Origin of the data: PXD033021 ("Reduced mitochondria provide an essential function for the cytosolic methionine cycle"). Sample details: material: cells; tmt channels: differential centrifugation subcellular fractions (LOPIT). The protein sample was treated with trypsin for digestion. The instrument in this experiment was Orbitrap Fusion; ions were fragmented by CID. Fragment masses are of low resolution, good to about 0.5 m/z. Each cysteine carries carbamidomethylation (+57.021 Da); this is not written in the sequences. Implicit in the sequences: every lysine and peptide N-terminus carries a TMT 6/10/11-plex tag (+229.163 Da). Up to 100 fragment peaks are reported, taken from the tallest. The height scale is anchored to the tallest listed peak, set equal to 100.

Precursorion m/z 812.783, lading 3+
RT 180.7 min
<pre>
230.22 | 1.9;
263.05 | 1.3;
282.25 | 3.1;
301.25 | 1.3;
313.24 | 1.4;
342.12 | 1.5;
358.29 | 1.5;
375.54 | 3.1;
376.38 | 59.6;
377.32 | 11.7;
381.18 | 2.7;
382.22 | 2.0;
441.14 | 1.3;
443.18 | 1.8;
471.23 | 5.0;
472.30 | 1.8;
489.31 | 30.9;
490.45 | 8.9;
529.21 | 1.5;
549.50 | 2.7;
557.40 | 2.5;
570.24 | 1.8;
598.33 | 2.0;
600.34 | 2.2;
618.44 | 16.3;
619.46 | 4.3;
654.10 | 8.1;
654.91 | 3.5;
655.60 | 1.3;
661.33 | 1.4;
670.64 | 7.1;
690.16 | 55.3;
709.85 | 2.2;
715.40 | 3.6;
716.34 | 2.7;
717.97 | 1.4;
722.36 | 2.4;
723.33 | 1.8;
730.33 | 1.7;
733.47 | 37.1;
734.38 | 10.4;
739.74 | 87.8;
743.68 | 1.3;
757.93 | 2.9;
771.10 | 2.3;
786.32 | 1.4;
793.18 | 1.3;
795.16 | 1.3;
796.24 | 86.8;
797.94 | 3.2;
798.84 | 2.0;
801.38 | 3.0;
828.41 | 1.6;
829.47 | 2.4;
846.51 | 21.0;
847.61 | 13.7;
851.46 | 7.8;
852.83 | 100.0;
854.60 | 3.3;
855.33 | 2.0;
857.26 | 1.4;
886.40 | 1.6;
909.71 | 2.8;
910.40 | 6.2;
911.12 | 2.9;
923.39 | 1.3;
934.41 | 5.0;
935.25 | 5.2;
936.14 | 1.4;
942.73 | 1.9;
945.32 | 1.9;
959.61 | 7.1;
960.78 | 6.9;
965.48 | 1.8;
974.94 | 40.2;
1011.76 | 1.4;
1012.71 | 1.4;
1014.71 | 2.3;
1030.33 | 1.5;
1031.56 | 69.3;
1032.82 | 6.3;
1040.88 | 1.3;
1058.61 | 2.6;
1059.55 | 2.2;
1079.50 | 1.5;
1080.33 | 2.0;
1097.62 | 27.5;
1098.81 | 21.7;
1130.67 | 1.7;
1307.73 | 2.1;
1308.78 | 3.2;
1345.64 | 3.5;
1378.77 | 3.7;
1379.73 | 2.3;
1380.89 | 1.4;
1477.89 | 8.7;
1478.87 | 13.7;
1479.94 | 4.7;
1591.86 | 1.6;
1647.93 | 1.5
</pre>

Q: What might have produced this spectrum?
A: APEDEYYPIAVLIDELK [secure]

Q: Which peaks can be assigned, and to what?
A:
852.83 → b13++
739.74 → b11++
796.24 → b12++
376.38 → y1
690.16 → b10++
974.94 → b15++
733.47 → y4
489.31 → y2
1097.62 → b7
1098.81 → b7 13C
846.51 → y5
618.44 → y3
847.61 → y5 13C
377.32 → y1 13C
734.38 → y4 13C
490.45 → y2 13C
1477.89 → b11
654.10 → b9++
670.64 → y10++
959.61 → y6
934.41 → b6
619.46 → y3 13C
1378.77 → b10
715.40 → y4-H2O
1058.61 → y7
829.47 → y5-NH3
1379.73 → b10 13C
600.34 → y3-H2O
1307.73 → b9

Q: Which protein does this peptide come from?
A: Serine/threonine-protein phosphatase 2A 65 kDa regulatory subunit A beta (PAPYR_3835, A0ABQ8ULQ0), residues 12 to 28.

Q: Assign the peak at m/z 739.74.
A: Ion b11++ is the peak at m/z 739.74: the first 11 residues (APEDEYYPIAV), charge 2+.